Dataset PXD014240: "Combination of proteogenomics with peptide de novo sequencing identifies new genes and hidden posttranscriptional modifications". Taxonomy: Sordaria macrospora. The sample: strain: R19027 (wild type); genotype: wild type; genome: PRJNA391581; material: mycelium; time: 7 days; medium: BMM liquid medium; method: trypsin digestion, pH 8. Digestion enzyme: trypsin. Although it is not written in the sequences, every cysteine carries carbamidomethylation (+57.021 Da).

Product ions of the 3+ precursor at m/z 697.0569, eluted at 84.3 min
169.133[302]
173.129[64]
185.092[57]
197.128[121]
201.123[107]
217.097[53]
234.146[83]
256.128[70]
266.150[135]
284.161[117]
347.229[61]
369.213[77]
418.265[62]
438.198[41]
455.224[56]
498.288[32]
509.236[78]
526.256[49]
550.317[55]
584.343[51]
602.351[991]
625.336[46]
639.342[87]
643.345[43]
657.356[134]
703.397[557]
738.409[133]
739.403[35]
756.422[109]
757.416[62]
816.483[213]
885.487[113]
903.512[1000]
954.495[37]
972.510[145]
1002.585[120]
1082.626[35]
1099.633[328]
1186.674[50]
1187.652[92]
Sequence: LSNGTLAVFSPVSLTPSALSK (0.99)
Mods: none
Calculated mass: 2088.1467 Da
Mass error: +1.1 ppm
Intensity explained: 91%
Backbone bonds with an ion: 13 of 20
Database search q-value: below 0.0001
Measured neutral mass: 2088.149 Da
Order not fixed by the main ion series: L1-S2, N3-A7, P16-S17, S20-K21
Peak labels:
y2	234.146
y3	347.229
y4	418.265
y6	602.351
y7	703.397
y8	816.483
y9	903.512
y10	1002.585
y11	1099.633
y11 2+	550.317
y12	1186.674
b2	201.123
b7	657.356
b8	756.422
y6-H2O	584.343
b5-H2O	455.224
b7-H2O	639.342
b8-H2O	738.409
b8-NH3	739.403
b9-H2O	885.487
b10-H2O	972.510
a2	173.129
internal PV-CO	169.133
internal SP	185.092
internal PV	197.128
internal PSA	256.128
internal SPV-H2O	266.150
internal SPV	284.161
internal PSAL	369.213
internal PVSLT	498.288